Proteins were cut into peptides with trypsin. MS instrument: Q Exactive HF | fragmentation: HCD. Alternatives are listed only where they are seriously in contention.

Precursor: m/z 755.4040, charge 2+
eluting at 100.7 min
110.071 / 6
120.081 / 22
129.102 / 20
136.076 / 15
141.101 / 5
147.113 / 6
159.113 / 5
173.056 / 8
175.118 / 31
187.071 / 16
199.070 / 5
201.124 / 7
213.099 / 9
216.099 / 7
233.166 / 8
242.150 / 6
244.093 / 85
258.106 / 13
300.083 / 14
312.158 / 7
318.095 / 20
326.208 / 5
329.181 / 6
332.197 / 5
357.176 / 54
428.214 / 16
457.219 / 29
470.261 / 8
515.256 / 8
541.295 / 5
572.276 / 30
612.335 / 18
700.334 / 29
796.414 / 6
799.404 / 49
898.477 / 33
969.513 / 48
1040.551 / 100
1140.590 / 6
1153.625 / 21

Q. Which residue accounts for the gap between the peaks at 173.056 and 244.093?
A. The distance between the peaks is 71.037, which fits the residue mass of alanine (A), 71.037.

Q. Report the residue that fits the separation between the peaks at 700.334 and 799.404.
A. The step is 99.070; valine (V) has residue mass 99.068 and matches it.

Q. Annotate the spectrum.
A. 173.056 = b2, 175.118 = y1, 187.071 = int. AD, 216.099 = a3, 242.150 = int. GAL, 244.093 = b3, 329.181 = a4, 357.176 = b4, 470.261 = b5, 515.256 = y5, 541.295 = b6, 572.276 = y6, 612.335 = b7, 700.334 = y7, 799.404 = y8, 898.477 = y9, 969.513 = y10, 1040.551 = y11, 1153.625 = y12

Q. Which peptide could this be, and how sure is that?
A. DGALIAAVVQGGPADR, 99%

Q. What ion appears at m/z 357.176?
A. The ion b4 gives the peak at m/z 357.176; it corresponds to the first 4 residues (DGAL), charge 1+.

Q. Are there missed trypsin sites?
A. The peptide contains none.

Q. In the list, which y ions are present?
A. y1, y5, y6, y7, y8, y9, y10, y11 and y12.

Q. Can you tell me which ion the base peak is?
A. What appears at m/z 1040.551 is y11, namely the last 11 residues (AAVVQGGPADR), charge 1+.